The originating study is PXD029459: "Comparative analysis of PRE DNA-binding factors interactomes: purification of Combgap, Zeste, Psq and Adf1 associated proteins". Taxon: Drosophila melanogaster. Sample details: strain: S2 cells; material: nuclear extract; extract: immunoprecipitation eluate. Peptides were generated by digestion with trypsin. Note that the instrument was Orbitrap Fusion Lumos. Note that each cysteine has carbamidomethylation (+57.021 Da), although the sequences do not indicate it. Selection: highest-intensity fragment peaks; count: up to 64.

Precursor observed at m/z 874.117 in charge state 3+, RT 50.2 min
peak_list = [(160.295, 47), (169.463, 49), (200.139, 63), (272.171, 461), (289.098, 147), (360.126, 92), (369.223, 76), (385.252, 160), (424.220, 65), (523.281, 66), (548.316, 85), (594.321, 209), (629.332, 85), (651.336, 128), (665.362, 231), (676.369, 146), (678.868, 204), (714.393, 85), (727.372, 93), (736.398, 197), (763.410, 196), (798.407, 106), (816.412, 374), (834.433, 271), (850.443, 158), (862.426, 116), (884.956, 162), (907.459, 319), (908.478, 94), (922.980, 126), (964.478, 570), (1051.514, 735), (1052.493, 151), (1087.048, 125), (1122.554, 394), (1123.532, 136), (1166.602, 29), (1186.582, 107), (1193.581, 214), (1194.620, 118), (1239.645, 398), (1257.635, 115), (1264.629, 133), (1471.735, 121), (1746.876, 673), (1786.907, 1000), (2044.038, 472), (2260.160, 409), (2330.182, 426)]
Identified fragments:
y2 +PR 272.171
y3 +I 385.252
y4 +Y 548.316
y6 +GA 676.369
y8 +SS 850.443
y9 +G 907.459
y10 +G 964.478
y11 +S 1051.514
y12 +A 1122.554
y13 +A 1193.581
y14 +A 1264.629
y20 1786.907
b7 763.410
b8 +A 834.433
b13 1257.635
y20-H2O++ 884.956
b8-H2O 816.412
b13-H2O 1239.645
int(PPGTA) 424.220
Interpretation: QLYSVATAPPGTAVAAASGGSSGAYIPR (secure)
Protein match: Activator protein 4 (crp, Q9V406); Residues: 283-310